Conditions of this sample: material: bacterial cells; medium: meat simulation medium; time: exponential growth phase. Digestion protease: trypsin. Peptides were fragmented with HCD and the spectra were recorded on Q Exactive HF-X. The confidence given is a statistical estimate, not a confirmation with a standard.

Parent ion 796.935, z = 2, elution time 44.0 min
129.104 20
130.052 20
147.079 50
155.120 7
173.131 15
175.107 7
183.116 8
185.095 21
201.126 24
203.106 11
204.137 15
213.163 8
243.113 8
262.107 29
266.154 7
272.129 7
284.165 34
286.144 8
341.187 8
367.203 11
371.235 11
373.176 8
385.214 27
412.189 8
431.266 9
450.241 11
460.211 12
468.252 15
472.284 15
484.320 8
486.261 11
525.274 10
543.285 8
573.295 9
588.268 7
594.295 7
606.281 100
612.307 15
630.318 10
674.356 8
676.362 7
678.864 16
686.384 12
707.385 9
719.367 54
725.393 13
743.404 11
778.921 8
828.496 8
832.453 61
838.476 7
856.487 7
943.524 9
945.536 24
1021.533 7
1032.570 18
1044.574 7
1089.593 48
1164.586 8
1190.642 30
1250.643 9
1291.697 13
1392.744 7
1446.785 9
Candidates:
#1 LSTTTGSILIKDTDQ, confident
Mods: none
Chemical formula: C67H117N17O27
Matched intensity: 66%
Cleavages seen: 11 of 14
Precursor neutral mass: 1591.855 Da
Residues whose order the peaks leave open: L1-S2, K11-T13
Labelled peaks: 130.052: y1-NH3, 147.079: y1, 173.131: a2, 183.116: b2-H2O, 185.095: internal TT-H2O, 201.126: b2, 203.106: internal TT, 262.107: y2, 284.165: b3-H2O, 371.235: internal GSIL, 385.214: b4-H2O, 460.211: internal KDTD, 486.261: b5-H2O, 543.285: b6-H2O, 588.268: y5-H2O, 606.281: y5, 630.318: b7-H2O, 719.367: y6, 743.404: b8-H2O, 832.453: y7, 856.487: b9-H2O, 945.536: y8, 1032.570: y9, 1089.593: y10, 1190.642: y11, 1291.697: y12, 1392.744: y13, 1446.785: b14